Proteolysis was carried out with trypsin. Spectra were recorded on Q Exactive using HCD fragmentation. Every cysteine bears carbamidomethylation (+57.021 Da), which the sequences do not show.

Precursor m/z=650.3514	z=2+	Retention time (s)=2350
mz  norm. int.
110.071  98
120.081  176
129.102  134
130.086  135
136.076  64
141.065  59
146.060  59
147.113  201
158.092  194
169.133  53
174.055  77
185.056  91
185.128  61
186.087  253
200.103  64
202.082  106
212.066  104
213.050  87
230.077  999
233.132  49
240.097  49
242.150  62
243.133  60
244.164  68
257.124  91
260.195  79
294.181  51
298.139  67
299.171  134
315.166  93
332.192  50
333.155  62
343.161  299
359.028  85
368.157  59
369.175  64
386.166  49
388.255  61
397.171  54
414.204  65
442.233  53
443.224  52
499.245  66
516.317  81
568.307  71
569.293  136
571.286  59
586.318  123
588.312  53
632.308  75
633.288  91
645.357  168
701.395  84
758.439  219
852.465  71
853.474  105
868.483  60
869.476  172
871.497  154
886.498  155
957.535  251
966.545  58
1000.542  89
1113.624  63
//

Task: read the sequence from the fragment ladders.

With a charge of 2+, the precursor at m/z 650.3514 amounts to 1298.688 Da as a neutral molecule.

y series (read from the C-terminus; start 19.018, water plus a proton):
y1 147.113: +128.095 = K
y2 260.195: +113.082 = L/I
y3 388.255: +128.060 = Q
y4 516.317: +128.062 = Q
y5 645.357: +129.040 = E
y6 758.439: +113.082 = L/I
y7 886.498: +128.059 = Q
y8 957.535: +71.037 = A
The whole peptide (MH+) lies 342.16 above the last y ion, matching tentatively R + W, order unknown

b series, read from the N-terminus, beginning at a proton (1.007):
b2 230.077: +229.070 = tentatively D + N, order unknown
b3 343.161: +113.084 = L/I

What the steps support is <229.070>LAQLEQQLK; they leave the rest open. Leu and Ile weigh the same, so both are written L.

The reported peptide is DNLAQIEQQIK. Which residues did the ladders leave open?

- DN: calculated 229.070, observed 229.070
Calculated mass 1298.683 Da; observed 1298.688 Da.

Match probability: 99%
Peak identities: y_1-H2O (129.10), y_1-NH3 (130.09), y_1 (147.11), internal LA (185.13), internal AQ (200.10), a_2 (202.08), b_2-H2O (212.07), b_2-NH3 (213.05), b_2 (230.08), internal QI (242.15), internal IE (243.13), internal QQ (257.12), y_2 (260.20), internal NLA (299.17), a_3 (315.17), b_3 (343.16), internal EQQ-H2O (368.16), internal EQQ (386.17), y_3 (388.26), b_4-NH3 (397.17), y_4 (516.32), y_5 (645.36), y_6 (758.44), y_7-H2O (868.48), y_7-NH3 (869.48), y_7 (886.50), y_8 (957.54)